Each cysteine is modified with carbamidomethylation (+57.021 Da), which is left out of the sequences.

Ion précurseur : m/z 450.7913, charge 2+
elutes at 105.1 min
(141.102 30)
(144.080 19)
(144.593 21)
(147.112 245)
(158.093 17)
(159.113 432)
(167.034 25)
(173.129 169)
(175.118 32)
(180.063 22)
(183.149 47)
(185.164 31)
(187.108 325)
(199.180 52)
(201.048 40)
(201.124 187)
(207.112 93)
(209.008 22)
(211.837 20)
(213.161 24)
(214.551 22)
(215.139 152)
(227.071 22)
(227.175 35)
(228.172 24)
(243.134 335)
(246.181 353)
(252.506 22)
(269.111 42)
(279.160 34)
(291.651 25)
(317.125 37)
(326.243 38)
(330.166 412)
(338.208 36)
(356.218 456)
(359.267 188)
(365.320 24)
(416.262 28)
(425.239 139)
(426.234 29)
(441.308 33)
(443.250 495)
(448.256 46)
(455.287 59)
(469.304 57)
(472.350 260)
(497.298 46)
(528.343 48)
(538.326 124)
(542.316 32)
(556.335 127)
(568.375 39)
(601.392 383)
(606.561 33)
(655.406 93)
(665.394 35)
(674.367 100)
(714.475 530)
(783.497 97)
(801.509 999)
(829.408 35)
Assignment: VSLELLVK (moderate) or VSLELIVK (very weak)
Measured neutral mass: 899.568 Da
Matched peaks (best match): y1 at 147.112; a2 at 159.113; int(SL-28) at 173.129; int(LV-28) at 185.164; b2 at 187.108; int(LL-28) at 199.180; int(SL) at 201.124; int(LV) at 213.161; int(LE-28) at 215.139; int(LL) at 227.175; y2-18 at 228.172; int(LE) at 243.134; y2 at 246.181; int(LLV) at 326.243; int(SLE) at 330.166; int(LEL-18) at 338.208; int(LEL) at 356.218; y3 at 359.267; int(SLEL) at 443.250; int(ELLV) at 455.287; int(LELL) at 469.304; y4 at 472.350; b5 at 542.316; y5 at 601.392; b6 at 655.406; y6 at 714.475; y7-18 at 783.497; y7 at 801.509

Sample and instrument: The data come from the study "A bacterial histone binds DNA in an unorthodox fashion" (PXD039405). Conditions of this sample: organism: Bdellovibrio bacteriovorus; material: cells; extract: whole cell extract; method: Q Exactive, HCD, 120 min gradient. Digestion protease: trypsin. Note that fragmentation was by HCD.